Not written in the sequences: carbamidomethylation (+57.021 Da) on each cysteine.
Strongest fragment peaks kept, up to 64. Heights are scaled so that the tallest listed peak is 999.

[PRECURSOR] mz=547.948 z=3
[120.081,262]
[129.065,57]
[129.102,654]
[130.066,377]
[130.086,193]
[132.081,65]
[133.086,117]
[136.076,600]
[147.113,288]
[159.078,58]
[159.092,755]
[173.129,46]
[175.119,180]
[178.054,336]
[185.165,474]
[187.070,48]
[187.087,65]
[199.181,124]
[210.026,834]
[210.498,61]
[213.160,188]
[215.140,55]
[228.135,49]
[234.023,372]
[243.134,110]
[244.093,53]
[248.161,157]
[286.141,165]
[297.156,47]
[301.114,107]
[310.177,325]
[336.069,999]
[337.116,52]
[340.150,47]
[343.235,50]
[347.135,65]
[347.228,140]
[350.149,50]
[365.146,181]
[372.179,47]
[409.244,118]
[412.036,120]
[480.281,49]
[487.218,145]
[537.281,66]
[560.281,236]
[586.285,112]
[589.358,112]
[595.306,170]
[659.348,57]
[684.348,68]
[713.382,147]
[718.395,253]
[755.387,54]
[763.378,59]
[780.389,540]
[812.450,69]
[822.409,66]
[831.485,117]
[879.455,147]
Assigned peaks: {"y1+ +K": 147.113, "y2+ +Y": 310.177, "y3+ +V": 409.244, "y4+ +A": 480.281, "y5+ +D": 595.306, "y7+ +GQ": 780.389, "y8+ +V": 879.455, "b2+ +VL": 213.160, "b6+": 763.378, "y1-H2O+": 129.102, "y1-NH3+": 130.086, "a2+": 185.165, "int DAV": 286.141, "int GQD": 301.114, "int NSY-H2O": 347.135, "int NSY": 365.146, "imm(Y)": 136.076, "imm(W)": 159.092}
Leading candidate: VLNSYWVGQDAVYK
Confidence: 99%
Other contenders: none
Modified residues: none
Matched intensity: 44%
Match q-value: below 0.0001
Protein match: Ribosomal protein L15 (BN1205_069230, B9PN66)
Measured neutral mass: 1640.822 Da

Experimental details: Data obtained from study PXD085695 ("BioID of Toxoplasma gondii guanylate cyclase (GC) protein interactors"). Derived from Toxoplasma gondii RH. Experimental condition: strain: RH; material: tachyzoites (purified from human foreskin fibroblasts); treatment: biotin 160 µM; time: 18 h; medium: D10 medium on human foreskin fibroblasts; extract: streptavidin pull-down of biotinylated proteins, on-bead trypsin digest. Proteins were subjected to digestion with trypsin. The experiment used Q Exactive as its mass spectrometer.